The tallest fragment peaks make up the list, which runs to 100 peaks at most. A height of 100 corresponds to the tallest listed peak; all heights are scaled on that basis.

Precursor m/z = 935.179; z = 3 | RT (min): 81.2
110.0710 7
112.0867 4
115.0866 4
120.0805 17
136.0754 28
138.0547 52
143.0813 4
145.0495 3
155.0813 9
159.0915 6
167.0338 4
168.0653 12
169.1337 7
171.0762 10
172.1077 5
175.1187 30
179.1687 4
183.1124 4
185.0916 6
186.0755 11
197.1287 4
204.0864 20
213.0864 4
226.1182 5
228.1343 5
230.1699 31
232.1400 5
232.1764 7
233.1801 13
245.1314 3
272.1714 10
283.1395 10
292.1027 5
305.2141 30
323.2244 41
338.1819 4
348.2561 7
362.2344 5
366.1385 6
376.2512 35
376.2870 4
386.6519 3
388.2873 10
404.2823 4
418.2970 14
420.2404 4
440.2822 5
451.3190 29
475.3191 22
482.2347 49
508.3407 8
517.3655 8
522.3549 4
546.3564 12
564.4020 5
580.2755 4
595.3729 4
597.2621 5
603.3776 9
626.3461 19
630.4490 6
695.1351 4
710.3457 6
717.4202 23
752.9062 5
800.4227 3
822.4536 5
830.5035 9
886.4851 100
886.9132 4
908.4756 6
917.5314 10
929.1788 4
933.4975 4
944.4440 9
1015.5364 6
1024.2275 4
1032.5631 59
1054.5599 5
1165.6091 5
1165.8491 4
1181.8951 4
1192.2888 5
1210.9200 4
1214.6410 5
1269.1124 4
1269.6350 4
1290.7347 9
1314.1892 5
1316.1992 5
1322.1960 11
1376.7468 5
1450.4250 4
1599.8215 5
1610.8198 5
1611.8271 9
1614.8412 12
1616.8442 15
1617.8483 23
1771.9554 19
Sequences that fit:
* [TMTpro]-AVAGNISDPGLQK[TMTpro]SFLDSGYR (very high)
Monoisotopic mass: 2802.5161 Da
Share of listed intensity explained: 47%
Bond coverage: 16 of 20
Species: Homo sapiens
Neutral mass: 2802.515 Da
Order taken from the database: P9-L11, S14-F15, S18-G19
Annotation: y13++ = 886.49; b8 = 1032.56; y4 = 482.23; b1 = 376.25; cleaved tag = 305.21; y1 = 175.12; Imm-Y = 136.08; b5 = 717.42; b2 = 475.32; y13 = 1771.96; Imm-F = 120.08; b3 = 546.36; b7 = 917.53; b4 = 603.38; internal PG = 155.08; y8 = 944.44; b6 = 830.50; a1 = 348.26; y6 = 710.35; internal DP-CO = 185.09; b8-NH3 = 1015.54; y5 = 597.26; y20++ = 1214.64; internal NI = 228.13; y9 = 1376.75; y10++ = 752.91; internal DP = 213.09; y2 = 338.18; p-H2O+++ = 929.18; Imm-R-NH3 = 112.09

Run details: The sample originates from Homo sapiens. Proteolysis: trypsin. Mass spectrometer: Orbitrap Exploris 480. Fragmentation method: HCD.